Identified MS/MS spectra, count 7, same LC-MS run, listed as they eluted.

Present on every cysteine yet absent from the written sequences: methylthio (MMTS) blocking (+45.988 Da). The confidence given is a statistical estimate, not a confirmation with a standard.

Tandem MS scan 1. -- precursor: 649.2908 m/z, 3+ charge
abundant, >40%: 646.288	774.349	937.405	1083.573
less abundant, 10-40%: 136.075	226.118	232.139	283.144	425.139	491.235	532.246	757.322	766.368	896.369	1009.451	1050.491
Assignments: 136.075 = imm Y; 232.139 = y2+; 425.139 = b4+; 532.246 = y5+; 646.288 = y6+; 757.322 = y7-NH3+; 774.349 = y7+; 896.369 = b8+; 937.405 = y8+; 1009.451 = b9+; 1050.491 = y9+
What it could be:
1. HGDDKDVEIYQNANDGR: 90%
Modified residues: none; Bonds covered: 7 of 16; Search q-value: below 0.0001; Protein match: mRNA decay factor CTH1 (CTH1, P47976); Measured neutral mass: 1944.851 Da

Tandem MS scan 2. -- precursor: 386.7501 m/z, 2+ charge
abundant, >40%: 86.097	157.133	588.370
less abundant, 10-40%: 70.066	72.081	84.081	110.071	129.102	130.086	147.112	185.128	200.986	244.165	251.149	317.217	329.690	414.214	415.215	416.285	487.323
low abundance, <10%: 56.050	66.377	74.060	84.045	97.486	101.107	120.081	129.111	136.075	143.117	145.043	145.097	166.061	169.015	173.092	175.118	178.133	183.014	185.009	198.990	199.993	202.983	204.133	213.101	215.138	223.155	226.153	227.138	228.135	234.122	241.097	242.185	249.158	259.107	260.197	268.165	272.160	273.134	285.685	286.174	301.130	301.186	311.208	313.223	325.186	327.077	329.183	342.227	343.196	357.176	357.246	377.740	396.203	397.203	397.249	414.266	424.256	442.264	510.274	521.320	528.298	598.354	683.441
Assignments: 72.081 = imm V; 74.060 = imm T; 84.081 = imm K-NH3; 86.097 = imm L/I; 101.107 = imm K; 129.102 = y1-H2O+; 130.086 = y1-NH3+; 145.097 = int TA-CO; 147.112 = y1+; 157.133 = a2+; 173.092 = int TA; 185.128 = b2+; 215.138 = int LT; 228.135 = int AVG; 242.185 = y2-H2O+; 244.165 = y5++; 260.197 = y2+; 268.165 = b3-H2O+; 272.160 = int TAV; 285.685 = y6-H2O++; 286.174 = b3+; 317.217 = y3+; 329.183 = int TAVG; 342.227 = y7-H2O++; 377.740 = parent-H2O++; 416.285 = y4+; 487.323 = y5+; 588.370 = y6+; 683.441 = y7-H2O+
What it could be:
1. ALTAVGLK: 99%
Modified residues: none; Bonds covered: 6 of 7; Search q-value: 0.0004; Protein match: Na(+)/H(+) antiporter (NHA1, Q99271); Measured neutral mass: 771.486 Da

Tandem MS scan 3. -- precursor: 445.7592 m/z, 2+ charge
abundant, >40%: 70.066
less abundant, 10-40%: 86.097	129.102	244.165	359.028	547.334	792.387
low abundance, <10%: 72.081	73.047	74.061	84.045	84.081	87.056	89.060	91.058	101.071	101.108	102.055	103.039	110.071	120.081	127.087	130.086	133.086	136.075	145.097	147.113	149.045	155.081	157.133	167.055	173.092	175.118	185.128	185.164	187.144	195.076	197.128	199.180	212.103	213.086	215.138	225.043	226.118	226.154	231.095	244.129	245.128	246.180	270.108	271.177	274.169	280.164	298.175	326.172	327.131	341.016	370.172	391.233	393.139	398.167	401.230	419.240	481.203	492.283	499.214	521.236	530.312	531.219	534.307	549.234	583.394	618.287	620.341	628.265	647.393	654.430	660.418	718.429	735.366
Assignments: 72.081 = imm V; 74.061 = a1+; 86.097 = imm L/I; 145.097 = a2+; 155.081 = b2-H2O+; 173.092 = b2+; 175.118 = y1+; 226.118 = b3-H2O+; 244.129 = b3+; 534.307 = y4+; 583.394 = y5-CH4SO+; 647.393 = y5+; 654.430 = y6-CH4SO+; 718.429 = y6+
What it could be:
1. TAAIIM[+15.9949]VR: 95%
Modified residues: oxidation on M6; Bonds covered: 4 of 7; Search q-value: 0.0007; Protein match: General negative regulator of transcription subunit 1 (CDC39, P25655); Measured neutral mass: 889.504 Da

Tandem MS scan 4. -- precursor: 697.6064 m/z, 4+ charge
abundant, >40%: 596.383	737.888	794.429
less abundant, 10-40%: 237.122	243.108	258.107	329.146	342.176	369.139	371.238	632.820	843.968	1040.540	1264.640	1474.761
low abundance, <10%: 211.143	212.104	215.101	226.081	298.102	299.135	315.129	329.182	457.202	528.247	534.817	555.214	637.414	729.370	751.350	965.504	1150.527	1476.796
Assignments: 211.143 = int LP; 215.101 = int DV; 243.108 = int NQ; 258.107 = int GEA; 299.135 = b3-H2O+; 315.129 = int QGE; 329.146 = int DVN; 342.176 = int VNQ; 371.238 = y3+; 457.202 = int DVNQ; 596.383 = y5+; 632.820 = y11++; 729.370 = y13-NH3++; 737.888 = y13++; 794.429 = y14++; 843.968 = y15++; 1040.540 = y9+; 1264.640 = y11+; 1474.761 = y13+
What it could be:
1. STQGEAADVNQVLPISHSNNEPKPVR: 90%
Modified residues: none; Bonds covered: 7 of 25; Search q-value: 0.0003; Protein match: Carboxypeptidase Y-deficient protein 8 (PEP8, P40335); Measured neutral mass: 2786.396 Da

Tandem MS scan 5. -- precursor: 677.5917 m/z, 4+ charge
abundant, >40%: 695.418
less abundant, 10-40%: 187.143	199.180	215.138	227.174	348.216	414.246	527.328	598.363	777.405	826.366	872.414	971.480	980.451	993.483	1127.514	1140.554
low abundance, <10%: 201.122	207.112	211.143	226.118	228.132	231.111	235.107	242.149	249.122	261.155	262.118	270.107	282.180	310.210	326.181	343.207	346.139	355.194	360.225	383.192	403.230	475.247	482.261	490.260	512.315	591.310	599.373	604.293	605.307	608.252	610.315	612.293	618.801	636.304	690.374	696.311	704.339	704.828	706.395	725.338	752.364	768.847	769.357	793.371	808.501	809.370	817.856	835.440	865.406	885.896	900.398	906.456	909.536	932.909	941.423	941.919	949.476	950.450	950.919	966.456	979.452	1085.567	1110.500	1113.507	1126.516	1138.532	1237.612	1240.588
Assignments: 187.143 = int TL-CO; 211.143 = int LP; 215.138 = int TL; 231.111 = int FT-H2O; 249.122 = int FT; 282.180 = int LPA; 326.181 = y3-NH3+; 343.207 = y3+; 348.216 = y7++; 414.246 = y4+; 475.247 = b8++; 512.315 = b4+; 527.328 = y5+; 598.363 = y6+; 618.801 = b11++; 695.418 = y7+; 704.339 = b13++; 706.395 = b6+; 768.847 = b14++; 808.501 = y8+; 817.856 = b15-NH3++; 826.366 = b15++; 835.440 = b7+; 909.536 = y9+; 941.423 = b17-H2O++; 941.919 = b17-NH3++; 949.476 = b8+; 1138.532 = b21-H2O++
What it could be:
1. LRLEGHENTGEGNEDFTLPAIAPAR: 99%
Modified residues: none; Bonds covered: 15 of 24; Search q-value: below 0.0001; Protein match: Cell division control protein 12 (CDC12, P32468); Measured neutral mass: 2706.338 Da

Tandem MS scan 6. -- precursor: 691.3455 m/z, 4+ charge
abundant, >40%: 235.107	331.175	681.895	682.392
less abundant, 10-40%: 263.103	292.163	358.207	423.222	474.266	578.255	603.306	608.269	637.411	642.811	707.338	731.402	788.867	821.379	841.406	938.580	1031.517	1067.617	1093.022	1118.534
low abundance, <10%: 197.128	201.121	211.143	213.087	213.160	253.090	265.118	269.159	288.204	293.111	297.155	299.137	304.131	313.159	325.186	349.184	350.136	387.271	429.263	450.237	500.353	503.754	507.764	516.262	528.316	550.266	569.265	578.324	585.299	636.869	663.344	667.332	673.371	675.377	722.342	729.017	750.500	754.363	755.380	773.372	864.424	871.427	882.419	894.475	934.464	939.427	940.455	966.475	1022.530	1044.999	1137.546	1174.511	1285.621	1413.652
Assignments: 269.159 = b3-H2O+; 423.222 = int PPID; 450.237 = b4+; 474.266 = y4+; 578.324 = b5+; 585.299 = y5-H2O+; 603.306 = y5+; 642.811 = y10++; 675.377 = b6+; 707.338 = y11++; 729.017 = y18+++; 731.402 = y6+; 788.867 = y12++; 894.475 = y7+; 939.427 = y15++; 1022.530 = y8+; 1093.022 = y18++; 1137.546 = y9+; 1285.621 = b22-H2O++; 1413.652 = y11+
What it could be:
1. KGTYKPPIDSVYEFDQYKEAIDR: 99%
Modified residues: none; Bonds covered: 13 of 22; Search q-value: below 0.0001; Protein match: Protein YIM1 (YIM1, P28625); Measured neutral mass: 2761.353 Da

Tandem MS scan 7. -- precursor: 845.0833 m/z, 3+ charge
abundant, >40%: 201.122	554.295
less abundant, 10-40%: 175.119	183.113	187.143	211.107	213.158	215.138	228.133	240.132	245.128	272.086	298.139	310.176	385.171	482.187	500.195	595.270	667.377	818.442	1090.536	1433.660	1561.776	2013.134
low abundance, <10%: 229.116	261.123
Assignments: 201.122 = a2+; 211.107 = b2-H2O+; 213.158 = int IV; 229.116 = b2+; 245.128 = int PF; 298.139 = b3-H2O+; 310.176 = y2+; 500.195 = b5-H2O+; 554.295 = y4+; 667.377 = y5+; 1090.536 = y8+; 1433.660 = y11+; 1561.776 = y12+
What it could be:
1. EVSDSIVIEKEDVM[+15.9949]EFLPFYK: 90%
Modified residues: oxidation on M14; Bonds covered: 7 of 20; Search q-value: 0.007; Protein match: Protein-lysine N-methyltransferase EFM1 (EFM1, P38732); Measured neutral mass: 2532.228 Da

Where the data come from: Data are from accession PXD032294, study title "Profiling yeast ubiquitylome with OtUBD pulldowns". The specimen is from Saccharomyces cerevisiae. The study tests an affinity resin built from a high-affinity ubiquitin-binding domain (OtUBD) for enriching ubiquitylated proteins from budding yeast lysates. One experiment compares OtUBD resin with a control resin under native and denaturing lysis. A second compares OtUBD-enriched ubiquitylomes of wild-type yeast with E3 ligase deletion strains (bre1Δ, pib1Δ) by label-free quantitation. Conditions of this sample: material: whole cell lysate, affinity pulldown eluate; medium: YPD; time: mid-exponential phase. Cleavage enzyme: trypsin. Spectrometer: Q Exactive.